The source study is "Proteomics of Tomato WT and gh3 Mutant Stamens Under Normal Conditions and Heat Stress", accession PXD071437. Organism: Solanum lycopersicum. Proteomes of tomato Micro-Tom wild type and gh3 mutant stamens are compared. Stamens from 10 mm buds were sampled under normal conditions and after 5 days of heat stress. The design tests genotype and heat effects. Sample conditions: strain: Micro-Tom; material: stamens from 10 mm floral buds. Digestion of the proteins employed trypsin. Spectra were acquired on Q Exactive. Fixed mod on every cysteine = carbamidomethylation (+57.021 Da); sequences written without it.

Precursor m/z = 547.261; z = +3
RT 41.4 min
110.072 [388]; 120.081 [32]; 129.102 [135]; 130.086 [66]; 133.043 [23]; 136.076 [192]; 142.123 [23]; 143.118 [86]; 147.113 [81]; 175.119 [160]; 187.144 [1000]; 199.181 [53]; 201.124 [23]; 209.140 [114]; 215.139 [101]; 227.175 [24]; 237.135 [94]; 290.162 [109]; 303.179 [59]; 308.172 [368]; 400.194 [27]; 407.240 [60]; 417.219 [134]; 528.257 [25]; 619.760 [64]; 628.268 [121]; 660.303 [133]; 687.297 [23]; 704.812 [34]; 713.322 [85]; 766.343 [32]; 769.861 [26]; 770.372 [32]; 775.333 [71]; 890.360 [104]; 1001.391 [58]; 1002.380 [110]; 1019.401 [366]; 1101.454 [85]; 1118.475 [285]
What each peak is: 175.119 = y1 +R | 303.179 = y2 +Q | 417.219 = y3 +N | 660.303 = y5 +NE | 775.333 = y6 +D | 890.360 = y7 +D | 1019.401 = y8 +E | 1118.475 = y9 +V | 628.268 = y10(2+) +H | 713.322 = y12(2+) +GL | 769.861 = y13(2+) +L | 215.139 = b2 +TL | 400.194 = y3-NH3 | 528.257 = y4-H2O | 1001.391 = y8-H2O | 1002.380 = y8-NH3 | 1101.454 = y9-NH3 | 619.760 = y10-NH3(2+) | 704.812 = y12-NH3(2+) | 187.144 = a2 | 209.140 = internal HV-CO | 237.135 = internal HV | 308.172 = internal GLH | 407.240 = internal GLHV | 110.072 = H immonium
Proposed peptide: TLGLHVEDDNENQR - 99%
Elemental formula: C66H106N22O27
Calculated monoisotopic mass: 1638.7598 Da
Share of listed intensity explained: 81%
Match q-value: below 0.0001